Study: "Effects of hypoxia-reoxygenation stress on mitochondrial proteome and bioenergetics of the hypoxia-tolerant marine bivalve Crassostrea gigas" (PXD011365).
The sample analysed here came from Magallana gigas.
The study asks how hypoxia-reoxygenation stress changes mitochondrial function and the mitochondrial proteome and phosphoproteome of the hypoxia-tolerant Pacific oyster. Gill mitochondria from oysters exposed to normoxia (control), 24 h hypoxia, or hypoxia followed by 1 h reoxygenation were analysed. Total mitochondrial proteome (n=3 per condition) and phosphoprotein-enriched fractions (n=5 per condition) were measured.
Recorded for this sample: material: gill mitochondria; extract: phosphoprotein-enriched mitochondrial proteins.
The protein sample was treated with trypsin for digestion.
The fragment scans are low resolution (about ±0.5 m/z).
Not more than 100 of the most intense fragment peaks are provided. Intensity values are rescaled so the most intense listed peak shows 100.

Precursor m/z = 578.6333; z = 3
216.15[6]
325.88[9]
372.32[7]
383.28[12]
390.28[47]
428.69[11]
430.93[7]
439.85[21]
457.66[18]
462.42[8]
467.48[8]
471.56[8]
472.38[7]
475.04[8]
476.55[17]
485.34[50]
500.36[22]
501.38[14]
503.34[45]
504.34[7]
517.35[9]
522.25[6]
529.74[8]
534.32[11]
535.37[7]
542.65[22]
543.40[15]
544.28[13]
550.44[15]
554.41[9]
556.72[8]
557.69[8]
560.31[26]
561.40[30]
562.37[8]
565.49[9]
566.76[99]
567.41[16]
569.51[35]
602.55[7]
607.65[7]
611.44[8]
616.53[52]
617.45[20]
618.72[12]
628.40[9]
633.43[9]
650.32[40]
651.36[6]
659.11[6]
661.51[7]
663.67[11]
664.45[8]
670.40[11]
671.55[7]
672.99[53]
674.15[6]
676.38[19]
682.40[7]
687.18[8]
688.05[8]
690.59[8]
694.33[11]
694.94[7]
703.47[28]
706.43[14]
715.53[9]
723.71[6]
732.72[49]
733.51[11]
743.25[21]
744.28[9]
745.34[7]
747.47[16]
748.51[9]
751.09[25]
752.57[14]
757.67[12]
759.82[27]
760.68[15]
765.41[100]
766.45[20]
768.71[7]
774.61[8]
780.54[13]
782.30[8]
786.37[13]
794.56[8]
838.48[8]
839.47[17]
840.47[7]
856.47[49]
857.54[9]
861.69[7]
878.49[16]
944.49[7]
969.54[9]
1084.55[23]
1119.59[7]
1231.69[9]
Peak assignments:
  765.41 y6
  672.99 b12 2+
  616.53 b11 2+
  485.34 b9 2+
  856.47 b8
  390.28 y3
  503.34 y4
  650.32 y5
  703.47 y12 2+
  1084.55 b10
  500.36 b5
  439.85 y7 2+
  766.45 y6 M+1
  878.49 y7
  780.54 b14 2+
  383.28 y6 2+
  428.69 b8 2+
  1231.69 b11
  857.54 b8 M+1
  628.40 b6
  969.54 b9
  325.88 y5 2+
  838.48 b8-H2O
  430.93 y7-H2O 2+
  504.34 y4 M+1
  216.15 b2
  651.36 y5 M+1
Plausible peptides: {"NTLGNQDLIDFINTR": "99%"}
PTMs: none
Mass error: +2.1 ppm
Cleavages seen: 10 of 14
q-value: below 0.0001
Precursor neutral mass: 1732.878 Da